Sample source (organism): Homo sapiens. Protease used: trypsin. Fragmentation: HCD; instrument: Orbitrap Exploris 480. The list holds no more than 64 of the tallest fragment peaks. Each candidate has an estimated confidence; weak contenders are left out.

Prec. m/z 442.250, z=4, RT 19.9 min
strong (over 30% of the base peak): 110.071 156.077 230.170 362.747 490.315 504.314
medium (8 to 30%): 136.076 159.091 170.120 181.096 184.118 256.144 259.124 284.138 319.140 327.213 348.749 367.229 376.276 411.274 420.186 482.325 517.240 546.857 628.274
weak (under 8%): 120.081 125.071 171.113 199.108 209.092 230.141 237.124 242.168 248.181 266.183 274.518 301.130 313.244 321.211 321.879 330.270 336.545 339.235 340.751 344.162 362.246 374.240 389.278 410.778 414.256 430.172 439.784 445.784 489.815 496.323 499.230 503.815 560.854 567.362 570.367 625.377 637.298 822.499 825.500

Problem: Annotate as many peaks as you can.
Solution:
b2++	362.75
y1	156.08
intact tag	230.17
b4++	504.31
imm. H	110.07
y4	517.24
y2	319.14
imm. Y	136.08
int. PW-CO	256.14
b1	367.23
int. PT-H2O	181.10
b3++	411.27
b1++	184.12
y3	420.19
imm. W	159.09
int. PW	284.14
y5-H2O	628.27
y4++	259.12
b5++	560.85
int. PT	199.11
y2-H2O	301.13
b5+++	374.24
a1	339.24
b4+++	336.55
b2+++	242.17
b3+++	274.52
int. PT-CO	171.11
y4-H2O	499.23
b6++	625.38

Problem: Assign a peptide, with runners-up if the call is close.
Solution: (tmt)-HK(tmt)PWLEPTYH
Confidence in the match: 99%